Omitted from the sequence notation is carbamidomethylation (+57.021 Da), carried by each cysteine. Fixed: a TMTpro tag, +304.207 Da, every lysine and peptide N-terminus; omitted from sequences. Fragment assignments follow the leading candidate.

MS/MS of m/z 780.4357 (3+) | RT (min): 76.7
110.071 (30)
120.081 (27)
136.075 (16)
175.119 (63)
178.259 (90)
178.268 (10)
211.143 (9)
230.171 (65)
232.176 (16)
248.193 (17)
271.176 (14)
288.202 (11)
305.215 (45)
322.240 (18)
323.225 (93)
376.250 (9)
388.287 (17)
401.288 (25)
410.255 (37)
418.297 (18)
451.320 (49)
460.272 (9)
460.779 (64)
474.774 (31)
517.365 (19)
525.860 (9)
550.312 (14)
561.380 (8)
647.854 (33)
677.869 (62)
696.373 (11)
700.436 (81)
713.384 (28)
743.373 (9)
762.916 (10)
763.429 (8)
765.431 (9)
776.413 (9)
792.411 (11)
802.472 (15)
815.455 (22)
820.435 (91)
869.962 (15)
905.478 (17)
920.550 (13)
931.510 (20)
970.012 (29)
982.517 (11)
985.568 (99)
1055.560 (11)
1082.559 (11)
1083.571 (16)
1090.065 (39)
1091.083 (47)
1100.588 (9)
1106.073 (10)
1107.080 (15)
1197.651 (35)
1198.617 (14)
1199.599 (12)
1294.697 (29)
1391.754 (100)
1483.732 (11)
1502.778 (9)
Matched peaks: 175.119 [y1 +R]; 288.202 [y2 +L]; 401.288 [y3 +L]; 700.436 [y6 +VAE]; 815.455 [y7 +D]; 985.568 [y9 +AV]; 1100.588 [y10 +D]; 1197.651 [y11 +P]; 1294.697 [y12 +P]; 647.854 [y12²⁺]; 1391.754 [y13 +P]; 696.373 [y13²⁺]; 982.517 [y18²⁺]; 376.250 [b1 +A]; 550.312 [b3 +SS]; 410.255 [b5²⁺ +LR]; 474.774 [b6²⁺ +E]; 677.869 [b10²⁺]; 713.384 [b11²⁺ +A]; 762.916 [b12²⁺ +V]; 820.435 [b13²⁺ +D]; 869.962 [b14²⁺ +V]; 905.478 [b15²⁺ +A]; 970.012 [b16²⁺ +E]; 271.176 [y2-NH3]; 1083.571 [y10-NH3]; 1502.778 [y14-H2O]; 802.472 [b5-NH3]; 931.510 [b6-NH3]; 305.215 [tag ion]
Ranked matches: {"ASSLREPPPDAVDVAELLR": "very high"}
PTMs: only the fixed ones
Elemental formula: C96[13C]7H172N26[15N]2O33
Calculated mass: 2338.2817 Da
Share of listed intensity explained: 55%
Bonds covered: 16 of 18
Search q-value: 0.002
Source protein: Malonyl-CoA-acyl carrier protein transacylase, mitochondrial (Mcat, Q8R3F5)
Position in protein: 20-38
Peptide ends: one end was not made by the enzyme
Order not shown by the fragments: L4-R5

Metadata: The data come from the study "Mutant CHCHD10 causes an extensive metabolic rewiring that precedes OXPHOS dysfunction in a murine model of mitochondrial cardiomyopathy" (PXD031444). Species sampled: Mus musculus. The sample: material: heart. The protease used was trypsin. The instrument was Orbitrap Fusion Lumos, and the fragmentation method was HCD.